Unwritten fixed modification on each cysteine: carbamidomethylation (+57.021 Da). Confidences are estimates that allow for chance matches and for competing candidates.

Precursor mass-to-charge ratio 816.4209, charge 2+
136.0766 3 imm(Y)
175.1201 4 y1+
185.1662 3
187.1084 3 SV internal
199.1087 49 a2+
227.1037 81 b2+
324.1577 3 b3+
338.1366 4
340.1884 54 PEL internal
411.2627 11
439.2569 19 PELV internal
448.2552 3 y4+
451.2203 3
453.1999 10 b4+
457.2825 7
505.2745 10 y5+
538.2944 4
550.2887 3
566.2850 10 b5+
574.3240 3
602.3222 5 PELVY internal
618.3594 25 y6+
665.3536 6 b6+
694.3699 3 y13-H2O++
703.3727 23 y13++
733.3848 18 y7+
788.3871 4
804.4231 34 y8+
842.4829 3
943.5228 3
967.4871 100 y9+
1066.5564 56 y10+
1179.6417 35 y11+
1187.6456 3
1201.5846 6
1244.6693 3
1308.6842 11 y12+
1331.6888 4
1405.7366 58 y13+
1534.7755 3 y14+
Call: PEPELVYADLGSSVR (confidence 99%)
Calculated monoisotopic mass: 1630.8203 Da
Error: +4.3 ppm
Bond coverage: 12 of 14
Protein match: Polymeric immunoglobulin receptor (PIGR, A0A9L0T780)
Location: 341-355
Observed mass: 1630.827 Da
Residues the ladder does not order: S12-V14

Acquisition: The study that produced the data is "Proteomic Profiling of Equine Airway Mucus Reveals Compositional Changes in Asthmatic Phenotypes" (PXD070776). Sample source (organism): Equus caballus. Conditions of this sample: material: airway mucus from bronchoalveolar lavage fluid; extract: Alcian Blue precipitated mucus pellet, FASP tryptic digest. For digestion, trypsin was used. Spectra were recorded on Q Exactive HF using HCD fragmentation.